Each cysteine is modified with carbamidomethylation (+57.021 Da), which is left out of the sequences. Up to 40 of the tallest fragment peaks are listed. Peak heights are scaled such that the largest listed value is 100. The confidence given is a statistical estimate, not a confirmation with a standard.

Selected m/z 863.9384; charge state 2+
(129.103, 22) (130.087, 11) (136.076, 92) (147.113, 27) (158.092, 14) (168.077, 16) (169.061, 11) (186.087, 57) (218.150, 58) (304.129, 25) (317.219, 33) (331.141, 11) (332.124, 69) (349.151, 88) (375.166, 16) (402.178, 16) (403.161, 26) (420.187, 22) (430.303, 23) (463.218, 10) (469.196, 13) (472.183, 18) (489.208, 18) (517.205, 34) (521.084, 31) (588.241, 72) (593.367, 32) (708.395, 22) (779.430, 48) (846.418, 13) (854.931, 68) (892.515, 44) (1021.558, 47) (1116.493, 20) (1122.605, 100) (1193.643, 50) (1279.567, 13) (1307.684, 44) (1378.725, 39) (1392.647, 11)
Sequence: QGYANATELADYLVAK (high)
PTMs: none; Elemental formula: C77H119N19O26; Matched intensity: 90%; Backbone bonds with an ion: 14 of 15; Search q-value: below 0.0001; Taxon: Photorhabdus laumondii; Precursor neutral mass: 1725.862 Da; Order not shown by the fragments: Q1-G2
Fragment matches: {"y(1)": 147.113, "y(2)": 218.150, "y(3)": 317.219, "y(4)": 430.303, "y(5)": 593.367, "y(6)": 708.395, "y(7)": 779.430, "y(8)": 892.515, "y(9)": 1021.558, "y(10)": 1122.605, "y(11)": 1193.643, "y(12)": 1307.684, "y(13)": 1378.725, "b(2)": 186.087, "b(3)": 349.151, "b(4)": 420.187, "y(1)-H2O": 129.103, "y(1)-NH3": 130.087, "b(2)-H2O": 168.077, "b(2)-NH3": 169.061, "b(3)-H2O": 331.141, "b(3)-NH3": 332.124, "b(4)-H2O": 402.178, "b(4)-NH3": 403.161, "b(5)-NH3": 517.205, "b(6)-NH3": 588.241, "b(11)-H2O": 1116.493, "b(12)-H2O": 1279.567, "b(13)-H2O": 1392.647, "a(2)": 158.092, "precursor-H2O^2+": 854.931, "int LADY": 463.218, "Imm-Y": 136.076}

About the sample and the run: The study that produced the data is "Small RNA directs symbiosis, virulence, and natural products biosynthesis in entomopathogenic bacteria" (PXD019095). The analysed material came from Photorhabdus laumondii. The digest was prepared with trypsin. Which instrument? Q Exactive.